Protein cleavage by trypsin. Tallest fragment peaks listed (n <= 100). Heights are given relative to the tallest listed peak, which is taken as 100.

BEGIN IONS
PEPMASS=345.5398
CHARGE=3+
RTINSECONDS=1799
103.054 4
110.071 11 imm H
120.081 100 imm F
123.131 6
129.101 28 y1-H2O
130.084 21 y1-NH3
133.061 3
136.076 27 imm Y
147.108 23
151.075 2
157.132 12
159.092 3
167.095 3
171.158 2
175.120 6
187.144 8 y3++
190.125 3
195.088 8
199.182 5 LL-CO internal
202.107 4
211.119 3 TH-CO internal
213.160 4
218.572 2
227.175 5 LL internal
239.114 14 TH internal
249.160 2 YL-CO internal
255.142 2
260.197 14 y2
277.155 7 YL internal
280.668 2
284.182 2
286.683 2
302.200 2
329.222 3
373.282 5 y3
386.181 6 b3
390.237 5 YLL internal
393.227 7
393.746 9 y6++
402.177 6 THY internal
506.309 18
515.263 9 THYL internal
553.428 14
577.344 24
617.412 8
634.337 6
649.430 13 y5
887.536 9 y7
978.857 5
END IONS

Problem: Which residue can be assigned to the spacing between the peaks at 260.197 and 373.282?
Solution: It works out to 113.085, which fits leucine or isoleucine (L/I) (residue mass 113.084).

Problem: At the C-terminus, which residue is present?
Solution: Lysine, i.e. K.

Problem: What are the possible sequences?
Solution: FTHYLLLK
Probability correct: 0.99

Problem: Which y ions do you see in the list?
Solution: y2, y3, y5, y6 and y7.